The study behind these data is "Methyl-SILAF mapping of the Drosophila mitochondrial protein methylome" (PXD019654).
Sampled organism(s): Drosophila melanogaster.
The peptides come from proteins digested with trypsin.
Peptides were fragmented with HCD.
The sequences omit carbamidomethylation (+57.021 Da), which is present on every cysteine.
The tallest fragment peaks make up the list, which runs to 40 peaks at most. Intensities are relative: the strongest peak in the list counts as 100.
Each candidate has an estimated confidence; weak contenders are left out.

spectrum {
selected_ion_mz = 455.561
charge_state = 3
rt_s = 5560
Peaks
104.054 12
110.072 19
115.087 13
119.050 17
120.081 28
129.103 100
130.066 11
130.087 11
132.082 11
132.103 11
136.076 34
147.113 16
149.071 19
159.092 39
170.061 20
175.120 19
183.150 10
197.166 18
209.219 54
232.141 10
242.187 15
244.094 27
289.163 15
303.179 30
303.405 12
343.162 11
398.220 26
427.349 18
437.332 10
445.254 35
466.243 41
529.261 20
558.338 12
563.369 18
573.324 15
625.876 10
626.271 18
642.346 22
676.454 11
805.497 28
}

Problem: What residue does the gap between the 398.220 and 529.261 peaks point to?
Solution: Gap of 131.041 observed, consistent with residue mass 131.040 for methionine (M).

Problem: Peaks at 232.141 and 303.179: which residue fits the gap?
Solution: They sit 71.038 apart, and that matches alanine (A) (residue mass 71.037).

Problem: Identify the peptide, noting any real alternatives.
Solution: FIHMLPCYAGR
Chance of being right: 0.99

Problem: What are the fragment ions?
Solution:
- 175.12: y1
- 232.14: y2
- 303.18: y3
- 466.24: y4
- 626.27: y5
- 398.22: b3
- 529.26: b4
- 642.35: b5
- 104.05: imm(M)
- 110.07: imm(H)
- 120.08: imm(F)
- 136.08: imm(Y)

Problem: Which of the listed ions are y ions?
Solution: y1, y2, y3, y4 and y5.